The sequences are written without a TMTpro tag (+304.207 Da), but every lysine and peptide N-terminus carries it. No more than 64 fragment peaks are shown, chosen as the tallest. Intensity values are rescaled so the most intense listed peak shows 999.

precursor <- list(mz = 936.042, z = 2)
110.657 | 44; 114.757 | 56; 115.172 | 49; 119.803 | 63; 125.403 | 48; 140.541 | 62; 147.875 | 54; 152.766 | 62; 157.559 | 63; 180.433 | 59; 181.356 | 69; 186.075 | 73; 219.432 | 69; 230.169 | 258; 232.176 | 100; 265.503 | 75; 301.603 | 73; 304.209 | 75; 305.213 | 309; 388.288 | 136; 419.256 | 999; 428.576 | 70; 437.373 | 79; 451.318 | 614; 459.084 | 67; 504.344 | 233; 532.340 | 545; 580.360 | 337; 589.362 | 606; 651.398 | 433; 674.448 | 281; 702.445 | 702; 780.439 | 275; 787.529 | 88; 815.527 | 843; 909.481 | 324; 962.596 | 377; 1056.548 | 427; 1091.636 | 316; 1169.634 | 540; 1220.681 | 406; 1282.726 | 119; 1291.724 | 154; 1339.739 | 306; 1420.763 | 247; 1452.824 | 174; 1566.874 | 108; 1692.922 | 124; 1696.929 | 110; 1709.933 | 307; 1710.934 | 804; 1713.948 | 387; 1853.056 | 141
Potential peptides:
#1 NIGILFEEAEK, 99%
Modifications: only the fixed ones | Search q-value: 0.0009 | Species: Mus musculus | Order not fixed by the main ion series: none
Peaks accounted for:
* 305.21 = tag ion
* 419.26 = b1
* 451.32 = y1
* 504.34 = a2
* 532.34 = b2
* 580.36 = y2
* 589.36 = b3
* 651.40 = y3
* 674.45 = a4
* 702.45 = b4
* 780.44 = y4
* 787.53 = a5
* 815.53 = b5
* 909.48 = y5
* 962.60 = b6
* 1056.55 = y6
* 1091.64 = b7
* 1169.63 = y7
* 1220.68 = b8
* 1282.73 = y8
* 1291.72 = b9
* 1339.74 = y9
* 1420.76 = b10
* 1452.82 = y10

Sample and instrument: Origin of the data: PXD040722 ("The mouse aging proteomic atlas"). This one is from Mus musculus. The peptides result from digestion with trypsin. Run on Orbitrap Fusion Lumos.